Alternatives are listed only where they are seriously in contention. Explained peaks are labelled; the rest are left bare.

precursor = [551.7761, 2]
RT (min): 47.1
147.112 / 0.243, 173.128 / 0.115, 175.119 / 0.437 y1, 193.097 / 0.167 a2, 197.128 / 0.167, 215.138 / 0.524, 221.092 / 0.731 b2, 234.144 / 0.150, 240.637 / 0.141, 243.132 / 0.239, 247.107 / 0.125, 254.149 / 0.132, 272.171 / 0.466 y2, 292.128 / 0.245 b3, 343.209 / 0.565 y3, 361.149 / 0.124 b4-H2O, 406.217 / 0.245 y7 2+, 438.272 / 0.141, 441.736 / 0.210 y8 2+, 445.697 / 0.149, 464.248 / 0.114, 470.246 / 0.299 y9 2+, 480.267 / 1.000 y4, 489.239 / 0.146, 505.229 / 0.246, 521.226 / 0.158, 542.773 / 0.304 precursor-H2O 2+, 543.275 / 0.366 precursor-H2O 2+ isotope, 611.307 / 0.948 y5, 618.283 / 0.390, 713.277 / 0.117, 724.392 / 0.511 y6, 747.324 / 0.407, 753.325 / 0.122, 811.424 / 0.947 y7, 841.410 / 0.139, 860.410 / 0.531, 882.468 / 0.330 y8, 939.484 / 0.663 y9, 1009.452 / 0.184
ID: YGASLMHAPR (99%)
Calculated mass: 1101.5389 Da
Share of listed intensity explained: 65%
Cleavages seen: 9 of 9
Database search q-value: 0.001
Protein match: Wnt inhibitory factor 1 (Wif1, Q6IN38)
Order not fixed by the main ion series: none

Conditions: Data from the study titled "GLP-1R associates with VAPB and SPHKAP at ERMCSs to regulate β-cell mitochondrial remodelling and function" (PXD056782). The sample is from Rattus norvegicus. Sample details: material: beta cell line (insulinoma cells); extract: anti-FLAG co-immunoprecipitate, on-bead tryptic digest. Protease for the digest: trypsin. Instrument used: Q Exactive. Fragmentation used: HCD.